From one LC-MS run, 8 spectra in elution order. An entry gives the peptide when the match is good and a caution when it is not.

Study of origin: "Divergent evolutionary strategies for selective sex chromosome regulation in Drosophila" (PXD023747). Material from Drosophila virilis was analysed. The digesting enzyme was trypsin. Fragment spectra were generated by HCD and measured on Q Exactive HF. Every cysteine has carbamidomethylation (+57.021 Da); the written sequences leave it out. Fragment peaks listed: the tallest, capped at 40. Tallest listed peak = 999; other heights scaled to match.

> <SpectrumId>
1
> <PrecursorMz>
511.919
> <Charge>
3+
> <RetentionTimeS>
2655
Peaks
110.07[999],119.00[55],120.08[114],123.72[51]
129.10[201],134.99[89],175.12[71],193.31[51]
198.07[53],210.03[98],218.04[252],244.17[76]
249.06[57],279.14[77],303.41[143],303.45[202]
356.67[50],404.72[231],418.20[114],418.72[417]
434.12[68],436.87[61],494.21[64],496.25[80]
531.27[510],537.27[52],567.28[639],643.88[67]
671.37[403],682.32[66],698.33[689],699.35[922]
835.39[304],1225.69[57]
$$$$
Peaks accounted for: 110.07: imm H, 175.12: y1, 418.20: y7^2, 418.72: b7^2, 496.25: y4, 531.27: b4, 567.28: y5, 671.37: a6, 682.32: b6-NH3, 698.33: y6, 699.35: b6, 835.39: y7
Leading candidate: RITCPAHMAYGTR
Probability: 0.99
Also possible: n/a

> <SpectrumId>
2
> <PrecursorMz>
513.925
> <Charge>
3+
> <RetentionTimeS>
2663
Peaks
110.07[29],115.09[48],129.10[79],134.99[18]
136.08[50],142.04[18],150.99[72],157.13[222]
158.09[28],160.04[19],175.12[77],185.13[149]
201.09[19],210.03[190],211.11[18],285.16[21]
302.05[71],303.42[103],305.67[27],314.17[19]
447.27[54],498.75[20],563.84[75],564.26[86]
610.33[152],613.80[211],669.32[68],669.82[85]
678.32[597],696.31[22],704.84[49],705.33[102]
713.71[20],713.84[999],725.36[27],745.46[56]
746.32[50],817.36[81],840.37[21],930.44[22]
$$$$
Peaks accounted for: 136.08: imm Y, 157.13: a2, 158.09: y1-NH3, 175.12: y1, 185.13: b2, 201.09: internal AE, 305.67: y5^2, 314.17: b3, 447.27: y4, 498.75: y8^2, 564.26: y9^2, 610.33: y5, 613.80: y10^2, 669.32: y11-H2O^2, 669.82: y11-NH3^2, 678.32: y11^2, 704.84: y12-H2O^2, 705.33: y12-NH3^2, 713.84: y12^2, 725.36: y6, 840.37: y7, 930.44: b8
Leading candidate: IAEVMRDDYGKSR
Probability: 0.99
Also possible: n/a

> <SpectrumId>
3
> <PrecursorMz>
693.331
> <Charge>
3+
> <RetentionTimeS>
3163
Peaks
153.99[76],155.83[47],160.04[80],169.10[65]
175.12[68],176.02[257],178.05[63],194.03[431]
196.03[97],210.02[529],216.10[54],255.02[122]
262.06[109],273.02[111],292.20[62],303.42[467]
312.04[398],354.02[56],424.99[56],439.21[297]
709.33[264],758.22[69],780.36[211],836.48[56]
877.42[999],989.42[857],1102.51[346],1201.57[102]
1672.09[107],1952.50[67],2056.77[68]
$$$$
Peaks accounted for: 169.10: internal PA, 175.12: y1, 216.10: internal GGT, 439.21: y9^2, 709.33: y7, 780.36: y8, 877.42: y9, 989.42: b9, 1102.51: b10, 1201.57: b11
Leading candidate: RVESEDTGDIVPAGGTGFDR
Probability: 0.90
Also possible: n/a

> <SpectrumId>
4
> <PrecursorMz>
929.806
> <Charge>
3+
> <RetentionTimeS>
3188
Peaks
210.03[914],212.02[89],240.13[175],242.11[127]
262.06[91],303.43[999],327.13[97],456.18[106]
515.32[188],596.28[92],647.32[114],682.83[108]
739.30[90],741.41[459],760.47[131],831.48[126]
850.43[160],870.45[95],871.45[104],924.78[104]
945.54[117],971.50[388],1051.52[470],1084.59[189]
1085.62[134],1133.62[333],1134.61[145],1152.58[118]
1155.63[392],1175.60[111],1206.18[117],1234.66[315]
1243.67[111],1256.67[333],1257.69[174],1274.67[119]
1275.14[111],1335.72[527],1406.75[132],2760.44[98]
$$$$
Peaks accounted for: 240.13: b3, 831.48: y8, 945.54: y9, 1051.52: b12, 1133.62: y11, 1152.58: b13, 1175.60: y25^2, 1234.66: y12, 1335.72: y13, 1406.75: y14
Leading candidate: APAPTAGLDDAATGTAATTSTNATGDKIVK
Probability: 0.90
Also possible: n/a

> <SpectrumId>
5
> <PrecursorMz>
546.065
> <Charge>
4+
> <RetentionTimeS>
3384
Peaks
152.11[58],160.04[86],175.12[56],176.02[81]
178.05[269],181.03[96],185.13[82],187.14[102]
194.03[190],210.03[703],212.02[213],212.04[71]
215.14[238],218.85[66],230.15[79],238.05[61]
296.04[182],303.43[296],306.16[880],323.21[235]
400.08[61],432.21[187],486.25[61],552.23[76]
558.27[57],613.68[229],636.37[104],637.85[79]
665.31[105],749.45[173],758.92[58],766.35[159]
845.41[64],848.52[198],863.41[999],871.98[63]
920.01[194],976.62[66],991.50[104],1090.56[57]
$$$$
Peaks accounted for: 175.12: y1, 185.13: internal IA, 187.14: a2, 215.14: b2, 230.15: internal TK, 306.16: y2, 323.21: internal KPP, 432.21: y7^2, 552.23: y4, 613.68: y16^3, 636.37: internal PPKEIA, 637.85: y11^2, 665.31: y5, 758.92: y13^2, 766.35: y6, 845.41: y7-H2O, 863.41: y7, 920.01: y16^2, 991.50: y8, 1090.56: y9
Leading candidate: LTKPPKEIAIVKPTIMDMR
Probability: 0.90
Also possible: n/a

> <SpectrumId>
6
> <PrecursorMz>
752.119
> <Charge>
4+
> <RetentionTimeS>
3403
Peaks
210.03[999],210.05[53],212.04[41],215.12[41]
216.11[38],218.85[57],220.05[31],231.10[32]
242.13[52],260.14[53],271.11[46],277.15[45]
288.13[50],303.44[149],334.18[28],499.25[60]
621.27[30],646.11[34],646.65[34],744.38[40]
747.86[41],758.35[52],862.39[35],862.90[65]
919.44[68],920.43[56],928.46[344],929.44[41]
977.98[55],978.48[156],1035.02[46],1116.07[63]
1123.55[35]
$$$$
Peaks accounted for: 260.14: a2, 288.13: b2, 334.18: internal GLY, 499.25: y4, 744.38: y19^3, 747.86: parent-NH3^4, 758.35: y13^2, 862.39: y7, 919.44: y16-H2O^2, 920.43: b8-H2O, 928.46: y16^2, 977.98: y17^2, 1116.07: y19^2
Leading candidate: WTTSEGLYIVPKDKESTHAEYAHTEL
Probability: 0.90
Also possible: n/a

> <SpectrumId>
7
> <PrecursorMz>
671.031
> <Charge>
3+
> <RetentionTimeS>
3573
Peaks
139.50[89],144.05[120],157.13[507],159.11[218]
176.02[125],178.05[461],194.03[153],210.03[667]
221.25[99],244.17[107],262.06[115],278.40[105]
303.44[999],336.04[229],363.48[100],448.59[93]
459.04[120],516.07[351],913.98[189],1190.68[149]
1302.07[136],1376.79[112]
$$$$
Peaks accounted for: 157.13: a2, 244.17: y2, 913.98: y16^2, 1190.68: y10, 1376.79: y12
Leading candidate: LASDTFSVEELATFKKPK
Probability: 0.60
Also possible: n/a

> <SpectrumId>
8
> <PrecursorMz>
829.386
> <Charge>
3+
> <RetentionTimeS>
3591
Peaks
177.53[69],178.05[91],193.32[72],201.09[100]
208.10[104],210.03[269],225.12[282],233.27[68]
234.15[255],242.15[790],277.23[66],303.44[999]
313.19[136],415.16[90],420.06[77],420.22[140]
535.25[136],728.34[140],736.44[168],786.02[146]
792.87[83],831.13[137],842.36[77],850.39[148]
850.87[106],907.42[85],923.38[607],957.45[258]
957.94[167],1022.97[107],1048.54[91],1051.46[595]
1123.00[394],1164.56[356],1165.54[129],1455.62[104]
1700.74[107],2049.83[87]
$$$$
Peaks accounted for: 201.09: internal AE, 225.12: b2-NH3, 234.15: y2, 242.15: b2, 313.19: b3, 420.22: y3, 535.25: y4, 728.34: y12^2, 792.87: y13^2, 850.39: y14^2, 923.38: y8, 957.45: y16^2, 1022.97: y17^2, 1051.46: y9, 1123.00: y19^2, 1164.56: y10
Leading candidate: LQAEMTLDEYQIKGSEDDWSK
Probability: 0.99
Also possible: n/a